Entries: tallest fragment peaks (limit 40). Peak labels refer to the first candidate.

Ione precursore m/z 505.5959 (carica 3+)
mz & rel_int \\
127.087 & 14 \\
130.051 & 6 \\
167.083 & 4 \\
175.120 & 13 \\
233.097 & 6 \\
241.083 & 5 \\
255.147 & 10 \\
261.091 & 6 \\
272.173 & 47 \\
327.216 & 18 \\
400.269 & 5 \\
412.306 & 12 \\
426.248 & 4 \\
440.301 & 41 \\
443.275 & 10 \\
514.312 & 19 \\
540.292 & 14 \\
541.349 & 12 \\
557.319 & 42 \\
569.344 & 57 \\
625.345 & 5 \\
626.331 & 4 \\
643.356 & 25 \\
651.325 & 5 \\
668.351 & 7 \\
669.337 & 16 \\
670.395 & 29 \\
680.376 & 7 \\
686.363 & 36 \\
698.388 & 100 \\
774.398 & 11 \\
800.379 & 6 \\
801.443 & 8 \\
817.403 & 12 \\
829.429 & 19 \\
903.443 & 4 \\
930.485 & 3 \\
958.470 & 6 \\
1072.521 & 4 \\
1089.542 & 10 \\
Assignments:
  175.120 y(1) +R
  272.173 y(2) +P
  443.275 y(3) +K[Carbamyl]
  557.319 y(4) +N
  686.363 y(5) +E
  817.403 y(6) +M
  327.216 b(3) +RVA
  440.301 b(4) +L
  569.344 b(5) +E
  698.388 b(6) +E
  829.429 b(7) +M
  958.470 b(8) +E
  1072.521 b(9) +N
  255.147 y(2)-NH3
  426.248 y(3)-NH3
  540.292 y(4)-NH3
  668.351 y(5)-H2O
  669.337 y(5)-NH3
  800.379 y(6)-NH3
  680.376 b(6)-H2O
  412.306 a(4)
  541.349 a(5)
  670.395 a(6)
  233.097 internal EM-CO
  261.091 internal EM
Putative peptide: RVALEEMENK[Carbamyl]PR, probability 90%
Modified residues: carbamylation on K10 | Calculated mass: 1513.7671 Da | Precursor mass error: -0.8 ppm | Share of listed intensity explained: 80% | Bonds covered: 9 of 11 | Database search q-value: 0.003 | Measured neutral mass: 1513.766 Da | Order not shown by the fragments: R1-A3

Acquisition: Proteolysis: trypsin. Measured on Orbitrap Exploris 480 (HCD).